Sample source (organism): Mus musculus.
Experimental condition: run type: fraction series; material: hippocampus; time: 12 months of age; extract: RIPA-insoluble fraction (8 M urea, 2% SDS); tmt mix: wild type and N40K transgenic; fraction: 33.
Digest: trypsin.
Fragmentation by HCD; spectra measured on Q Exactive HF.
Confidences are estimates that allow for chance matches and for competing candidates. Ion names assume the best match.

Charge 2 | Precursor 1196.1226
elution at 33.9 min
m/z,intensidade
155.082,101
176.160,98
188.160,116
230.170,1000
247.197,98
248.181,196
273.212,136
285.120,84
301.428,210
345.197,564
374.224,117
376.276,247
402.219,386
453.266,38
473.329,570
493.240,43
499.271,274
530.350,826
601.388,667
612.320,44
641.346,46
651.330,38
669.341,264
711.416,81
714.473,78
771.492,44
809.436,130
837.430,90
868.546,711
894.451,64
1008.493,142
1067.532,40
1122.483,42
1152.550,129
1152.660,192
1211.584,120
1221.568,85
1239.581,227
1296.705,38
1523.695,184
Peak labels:
376.276,y1
473.329,y2
530.350,y3
601.388,y4
714.473,y5
771.492,y6
868.546,y7
1152.660,y10
1296.705,y12
345.197,b1
402.219,b2
499.271,b3
612.320,b4
669.341,b5
837.430,b7
894.451,b8
1008.493,b9
1152.550,b11
1239.581,b12
1523.695,b15
651.330,b5-H2O
1221.568,b12-H2O
374.224,a2
641.346,a5
809.436,a7
1211.584,a12
155.082,internal GP
285.120,internal P[Oxidation]GN
493.240,internal PP[Oxidation]GPAG
230.170,intact tag
Possible sequences:
1) [TMT6plex]-DGPP[Oxidation]GPAGNSGSP[Oxidation]GNPGIAGPK[TMT6plex], probability 75%
2) none of these, probability 25%
Measured neutral mass: 2390.231 Da